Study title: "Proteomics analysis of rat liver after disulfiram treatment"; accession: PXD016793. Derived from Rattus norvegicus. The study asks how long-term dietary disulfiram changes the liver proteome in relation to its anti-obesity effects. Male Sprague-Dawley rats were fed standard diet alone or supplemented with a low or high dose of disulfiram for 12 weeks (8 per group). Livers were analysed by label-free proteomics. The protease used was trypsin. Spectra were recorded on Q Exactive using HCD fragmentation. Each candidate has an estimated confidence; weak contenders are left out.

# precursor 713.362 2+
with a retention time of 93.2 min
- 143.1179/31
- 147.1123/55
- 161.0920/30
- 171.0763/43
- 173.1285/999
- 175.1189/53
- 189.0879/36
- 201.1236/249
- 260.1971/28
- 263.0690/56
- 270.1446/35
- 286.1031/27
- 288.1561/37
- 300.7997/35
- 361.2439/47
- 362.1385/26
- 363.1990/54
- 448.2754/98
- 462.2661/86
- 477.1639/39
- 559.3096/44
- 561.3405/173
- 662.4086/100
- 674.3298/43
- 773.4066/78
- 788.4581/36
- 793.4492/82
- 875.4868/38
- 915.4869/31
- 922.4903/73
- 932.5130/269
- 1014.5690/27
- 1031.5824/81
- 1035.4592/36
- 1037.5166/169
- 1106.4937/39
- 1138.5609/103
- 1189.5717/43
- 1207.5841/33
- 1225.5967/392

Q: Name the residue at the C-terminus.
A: Lysine (K)

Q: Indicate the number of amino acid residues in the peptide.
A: The peptide is 13 residues long.

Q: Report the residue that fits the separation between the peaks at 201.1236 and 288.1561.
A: Gap of 87.0325 observed, consistent with residue mass 87.0320 for serine (S).

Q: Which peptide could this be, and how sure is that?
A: SISTDEMTLSTLK, probability 0.99

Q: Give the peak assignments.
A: y1 at 147.1123, internal-ST-CO at 161.0920, internal-ST-H2O at 171.0763, a2 at 173.1285, internal-ST at 189.0879, b2 at 201.1236, y2 at 260.1971, b3-H2O at 270.1446, b3 at 288.1561, y3 at 361.2439, internal-EMT at 362.1385, y4 at 448.2754, internal-TDEM at 477.1639, y6 at 662.4086, y7 at 793.4492, y8 at 922.4903, y9 at 1037.5166, y10 at 1138.5609, y11-H2O at 1207.5841, y11 at 1225.5967